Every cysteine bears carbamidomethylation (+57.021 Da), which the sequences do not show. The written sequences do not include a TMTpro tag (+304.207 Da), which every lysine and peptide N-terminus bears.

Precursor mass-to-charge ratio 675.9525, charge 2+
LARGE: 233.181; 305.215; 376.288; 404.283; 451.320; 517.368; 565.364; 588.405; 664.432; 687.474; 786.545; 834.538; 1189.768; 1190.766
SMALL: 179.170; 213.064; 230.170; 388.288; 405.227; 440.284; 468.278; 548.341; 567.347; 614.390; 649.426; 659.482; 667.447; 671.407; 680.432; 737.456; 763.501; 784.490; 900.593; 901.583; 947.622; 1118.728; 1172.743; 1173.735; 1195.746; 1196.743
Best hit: VIAVVNK
Estimated probability: 99%
Modified residues: only the fixed ones; Elemental formula: C50[13C]14H113N11[15N]4O15; Calculated monoisotopic mass: 1349.8892 Da; Matched intensity: 61%; Bond coverage: 6 of 6; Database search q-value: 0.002; Protein: Afadin (AFDN, P55196); Protein positions: 663-669; Species: Homo sapiens
Marked peaks: whole tag at 305.215 | a1 at 376.288 | b1 at 404.283 | y1 at 451.320 | b2 at 517.368 | y2-NH3 at 548.341 | y2 at 565.364 | b3 at 588.405 | a4 at 659.482 | y3 at 664.432 | b4 at 687.474 | y4 at 763.501 | b5 at 786.545 | y5 at 834.538 | b6 at 900.593 | y6 at 947.622

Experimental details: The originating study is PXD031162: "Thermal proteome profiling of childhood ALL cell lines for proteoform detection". Derived from Homo sapiens. Experimental condition: material: cells; health: childhood B cell precursor acute lymphoblastic leukemia; extract: soluble protein after heat treatment; fraction: 56. Protein digestion was performed with trypsin. Acquisition: HCD on Q Exactive HF.